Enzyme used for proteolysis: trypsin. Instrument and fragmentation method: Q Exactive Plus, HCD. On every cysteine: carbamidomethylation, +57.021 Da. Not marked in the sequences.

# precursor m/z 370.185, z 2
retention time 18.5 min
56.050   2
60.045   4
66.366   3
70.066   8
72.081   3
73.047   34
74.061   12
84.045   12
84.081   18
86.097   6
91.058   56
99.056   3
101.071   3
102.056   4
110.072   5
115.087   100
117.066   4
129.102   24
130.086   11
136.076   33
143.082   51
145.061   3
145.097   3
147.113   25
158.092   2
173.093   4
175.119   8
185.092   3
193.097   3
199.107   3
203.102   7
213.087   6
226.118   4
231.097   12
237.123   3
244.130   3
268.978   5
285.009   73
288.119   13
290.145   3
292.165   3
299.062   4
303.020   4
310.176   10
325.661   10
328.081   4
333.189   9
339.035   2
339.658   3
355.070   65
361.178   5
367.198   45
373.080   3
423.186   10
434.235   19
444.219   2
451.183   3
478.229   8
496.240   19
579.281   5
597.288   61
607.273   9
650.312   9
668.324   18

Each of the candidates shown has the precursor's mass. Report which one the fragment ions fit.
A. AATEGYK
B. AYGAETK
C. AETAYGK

A
Matched b and y ion counts: 8 for A, 2 for B and 3 for C.

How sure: confident
Fragment matches:
T immonium: 74.06
E-H2O immonium: 84.05
K-NH3 immonium: 84.08
E immonium: 102.06
a_2: 115.09
y_1-H2O: 129.10
y_1-NH3: 130.09
Y immonium: 136.08
b_2: 143.08
internal AT-CO: 145.10
y_1: 147.11
internal AT: 173.09
internal TE-CO: 203.10
internal TE-H2O: 213.09
b_3-H2O: 226.12
internal TE: 231.10
b_3: 244.13
internal TEG: 288.12
y_5-H2O++: 290.15
y_2-H2O: 292.17
y_2: 310.18
y_6-H2O++: 325.66
parent-H2O++: 361.18
y_3: 367.20
internal TEGY: 451.18
y_4-H2O: 478.23
y_4: 496.24
y_5-H2O: 579.28
y_5: 597.29
y_6-H2O: 650.31
y_6: 668.32